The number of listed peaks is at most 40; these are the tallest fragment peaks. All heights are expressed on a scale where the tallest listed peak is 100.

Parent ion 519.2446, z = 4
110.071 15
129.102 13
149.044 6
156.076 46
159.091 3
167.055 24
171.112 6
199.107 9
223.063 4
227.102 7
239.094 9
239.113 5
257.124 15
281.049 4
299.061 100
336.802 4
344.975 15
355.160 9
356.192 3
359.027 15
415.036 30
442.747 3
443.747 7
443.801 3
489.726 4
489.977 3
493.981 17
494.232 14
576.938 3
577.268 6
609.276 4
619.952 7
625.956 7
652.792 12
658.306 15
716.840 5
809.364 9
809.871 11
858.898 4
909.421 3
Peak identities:
immonium H: 110.07
y1: 156.08
immonium W: 159.09
a2: 171.11
b2: 199.11
y2-H2O: 239.11
y2: 257.12
int PEQ: 355.16
y3: 356.19
y16++++: 493.98
int RSYS: 494.23
y10++: 609.28
y15+++: 625.96
y11++: 652.79
y16+++: 658.31
y12++: 716.84
b15++: 909.42
Candidate: TPEQWKSHRSYSCQVTH
Probability correct: 99%
Modifications: none; Elemental formula: C89H132N28O28S; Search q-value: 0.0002; Neutral mass: 2072.949 Da; Order taken from the database: E3-W5, H8-Q14

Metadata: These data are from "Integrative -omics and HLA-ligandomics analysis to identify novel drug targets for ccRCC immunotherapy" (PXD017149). In terms of species, the sample is from Homo sapiens. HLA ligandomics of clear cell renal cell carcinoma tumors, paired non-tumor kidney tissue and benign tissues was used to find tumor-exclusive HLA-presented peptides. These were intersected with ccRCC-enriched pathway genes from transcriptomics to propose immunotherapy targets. Sample details: material: tumor tissue; clinical group: clear cell renal cell carcinoma; extract: HLA class II peptides (Tü39 and L243 immunoprecipitation). Undigested sample; no protease applied. The instrument in this experiment was LTQ Orbitrap; ions were fragmented by HCD.